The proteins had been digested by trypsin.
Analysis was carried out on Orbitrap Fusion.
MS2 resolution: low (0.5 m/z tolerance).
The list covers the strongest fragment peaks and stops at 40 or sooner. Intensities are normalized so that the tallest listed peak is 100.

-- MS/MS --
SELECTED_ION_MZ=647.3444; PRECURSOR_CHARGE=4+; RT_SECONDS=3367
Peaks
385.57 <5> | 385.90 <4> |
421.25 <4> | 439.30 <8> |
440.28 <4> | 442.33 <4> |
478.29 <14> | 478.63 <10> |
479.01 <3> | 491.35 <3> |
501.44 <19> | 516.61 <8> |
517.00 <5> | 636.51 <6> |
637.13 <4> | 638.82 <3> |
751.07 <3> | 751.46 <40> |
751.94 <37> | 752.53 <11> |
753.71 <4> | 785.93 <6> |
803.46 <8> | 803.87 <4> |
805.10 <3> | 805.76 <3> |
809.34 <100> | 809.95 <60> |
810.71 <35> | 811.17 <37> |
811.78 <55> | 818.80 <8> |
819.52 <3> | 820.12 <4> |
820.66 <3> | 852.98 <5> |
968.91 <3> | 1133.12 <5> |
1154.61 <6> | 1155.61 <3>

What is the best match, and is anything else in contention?
#1 (tmtpro)-WC(cam)GTTEDYDRDK(tmtpro)K(tmtpro) [fairly confident, 95%]

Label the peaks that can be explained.
442.33 -> y2^2+ | 478.29 -> y6^3+ | 491.35 -> b1 | 809.34 -> b4

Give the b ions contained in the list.
b1 and b4.